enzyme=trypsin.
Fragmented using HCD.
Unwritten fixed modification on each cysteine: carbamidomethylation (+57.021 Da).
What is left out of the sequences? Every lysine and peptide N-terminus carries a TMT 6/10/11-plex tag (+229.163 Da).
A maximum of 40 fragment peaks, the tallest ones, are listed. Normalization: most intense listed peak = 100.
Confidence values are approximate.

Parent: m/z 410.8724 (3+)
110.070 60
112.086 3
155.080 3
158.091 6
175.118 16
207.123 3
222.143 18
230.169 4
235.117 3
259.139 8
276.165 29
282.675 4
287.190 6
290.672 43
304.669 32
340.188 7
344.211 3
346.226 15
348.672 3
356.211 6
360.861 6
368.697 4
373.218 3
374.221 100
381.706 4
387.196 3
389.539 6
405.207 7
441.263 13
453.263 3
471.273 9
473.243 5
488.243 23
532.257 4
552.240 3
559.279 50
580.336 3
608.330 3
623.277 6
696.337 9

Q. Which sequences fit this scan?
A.
1. GSPHAM(+15.99)ETR: 99%

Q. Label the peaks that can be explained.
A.
  374.221 b2
  110.070 immonium H
  559.279 y5-CH4SO
  304.669 b4++
  276.165 y2
  488.243 y4-CH4SO
  175.118 y1
  346.226 a2
  696.337 y6-CH4SO
  471.273 b3
  259.139 y2-NH3
  405.207 y3
  340.188 b5++
  356.211 b2-H2O
  158.091 y1-NH3
  287.190 b1
  623.277 y5
  389.539 parent-CH4SO+++
  230.169 tag ion
  580.336 a4
  453.263 b3-H2O
  112.086 immonium R-NH3
  207.123 internal-PH-CO
  608.330 b4
  387.196 y3-H2O
  235.117 internal-PH
  552.240 y4

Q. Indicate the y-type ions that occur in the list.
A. y1, y2, y3, y4 and y5.

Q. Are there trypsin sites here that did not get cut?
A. No.

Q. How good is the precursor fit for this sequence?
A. The m/z should be 410.8748 in theory, so the error is -5.8 ppm.